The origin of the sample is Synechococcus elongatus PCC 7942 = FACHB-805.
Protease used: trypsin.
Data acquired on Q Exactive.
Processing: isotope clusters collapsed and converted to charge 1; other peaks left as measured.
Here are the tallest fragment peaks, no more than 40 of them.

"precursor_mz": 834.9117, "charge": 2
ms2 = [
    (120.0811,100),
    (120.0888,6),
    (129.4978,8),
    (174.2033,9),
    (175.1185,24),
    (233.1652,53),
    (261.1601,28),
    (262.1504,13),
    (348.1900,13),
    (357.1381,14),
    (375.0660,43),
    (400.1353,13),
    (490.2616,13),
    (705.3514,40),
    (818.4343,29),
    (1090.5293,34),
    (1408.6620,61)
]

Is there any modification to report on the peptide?
Modifications to report: none.

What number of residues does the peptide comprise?
The peptide has 16 residues.

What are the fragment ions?
175.1185 y1 +R; 262.1504 y2 +S; 490.2616 y4 +EV; 705.3514 y6 +SQ; 818.4343 y7 +L; 1408.6620 y14; 261.1601 b2 +LF; 348.1900 b3 +S; 233.1652 a2; 120.0811 immonium F

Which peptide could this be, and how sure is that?
LFSGSSNSALSQEVSR
Certainty: confident

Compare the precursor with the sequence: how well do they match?
The calculated m/z is 834.9130, so the error is -1.6 ppm.

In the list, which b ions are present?
b2 and b3.

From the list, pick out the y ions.
y1, y2, y4, y6, y7 and y14.